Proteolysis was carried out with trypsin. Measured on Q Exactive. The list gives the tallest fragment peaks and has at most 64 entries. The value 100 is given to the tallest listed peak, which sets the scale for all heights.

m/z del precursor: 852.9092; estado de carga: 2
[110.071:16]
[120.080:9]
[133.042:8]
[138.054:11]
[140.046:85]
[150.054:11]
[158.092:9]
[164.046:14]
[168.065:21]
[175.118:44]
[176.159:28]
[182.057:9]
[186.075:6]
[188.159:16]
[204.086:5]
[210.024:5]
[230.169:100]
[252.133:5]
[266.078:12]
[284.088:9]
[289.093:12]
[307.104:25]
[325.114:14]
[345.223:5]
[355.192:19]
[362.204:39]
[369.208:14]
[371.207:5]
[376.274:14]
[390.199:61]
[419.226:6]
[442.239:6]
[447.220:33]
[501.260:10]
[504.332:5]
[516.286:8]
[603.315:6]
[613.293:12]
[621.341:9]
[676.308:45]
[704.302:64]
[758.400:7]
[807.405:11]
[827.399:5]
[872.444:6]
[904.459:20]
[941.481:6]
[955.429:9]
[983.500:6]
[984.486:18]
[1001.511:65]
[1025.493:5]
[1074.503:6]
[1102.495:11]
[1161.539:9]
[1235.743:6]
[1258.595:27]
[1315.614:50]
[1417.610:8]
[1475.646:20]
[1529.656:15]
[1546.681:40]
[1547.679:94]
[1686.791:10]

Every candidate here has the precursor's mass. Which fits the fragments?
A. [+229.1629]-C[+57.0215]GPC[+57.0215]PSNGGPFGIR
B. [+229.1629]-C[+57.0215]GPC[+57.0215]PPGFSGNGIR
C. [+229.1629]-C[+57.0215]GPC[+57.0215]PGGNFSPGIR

Choice B, [+229.1629]-C[+57.0215]GPC[+57.0215]PPGFSGNGIR. Matched b and y fragment ions: 12 for A, 17 for B and 12 for C.

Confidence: 0.99
Fragment annotation:
m/z 230.169: intact tag
m/z 1001.511: y10
m/z 704.302: b4
m/z 390.199: b1
m/z 1315.614: y13
m/z 676.308: a4
m/z 175.118: y1
m/z 362.204: a1
m/z 447.220: b2
m/z 1258.595: y12
m/z 904.459: y9
m/z 984.486: y10-NH3
m/z 807.405: y8
m/z 1102.495: b8
m/z 501.260: y10^2
m/z 120.080: imm F
m/z 1161.539: y11
m/z 955.429: b7
m/z 158.092: y1-NH3
m/z 133.042: imm C(cam)
m/z 1417.610: b12
m/z 516.286: y5
m/z 1074.503: a8
m/z 442.239: y4-NH3
m/z 419.226: a2
m/z 603.315: y6
m/z 983.500: y10-H2O
m/z 345.223: y3
m/z 252.133: int. PPG